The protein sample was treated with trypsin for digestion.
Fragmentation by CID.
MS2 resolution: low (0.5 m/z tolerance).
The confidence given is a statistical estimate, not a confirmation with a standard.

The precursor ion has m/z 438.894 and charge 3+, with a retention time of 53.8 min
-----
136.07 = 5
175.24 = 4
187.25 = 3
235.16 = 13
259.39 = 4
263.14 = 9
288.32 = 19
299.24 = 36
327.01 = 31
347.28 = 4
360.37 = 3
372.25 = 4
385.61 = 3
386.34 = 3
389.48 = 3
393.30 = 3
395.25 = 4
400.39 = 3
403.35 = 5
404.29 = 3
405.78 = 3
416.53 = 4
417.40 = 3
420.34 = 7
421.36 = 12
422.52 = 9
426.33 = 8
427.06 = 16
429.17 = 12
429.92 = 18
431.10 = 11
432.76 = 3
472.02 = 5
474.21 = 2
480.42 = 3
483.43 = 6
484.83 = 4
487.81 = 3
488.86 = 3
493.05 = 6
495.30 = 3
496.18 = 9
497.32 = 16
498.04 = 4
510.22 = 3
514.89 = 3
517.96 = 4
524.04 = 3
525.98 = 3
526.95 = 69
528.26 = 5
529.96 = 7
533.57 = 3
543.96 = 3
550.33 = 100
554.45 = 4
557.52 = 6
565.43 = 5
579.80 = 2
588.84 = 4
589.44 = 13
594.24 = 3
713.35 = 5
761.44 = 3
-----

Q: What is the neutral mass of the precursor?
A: The m/z less the proton mass (1.00728), all multiplied by 3, is 1313.660 Da.

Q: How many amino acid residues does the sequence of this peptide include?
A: 11 residues long.

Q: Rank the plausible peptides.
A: DFSIYLTKDGR [0.85] or something else [0.15]

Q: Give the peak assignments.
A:
- imm Y, 136.07
- y1, 175.24
- a2, 235.16
- b2, 263.14
- y3, 347.28
- y7++, 427.06
- y9++, 526.95

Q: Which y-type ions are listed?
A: y1, y3, y7 and y9.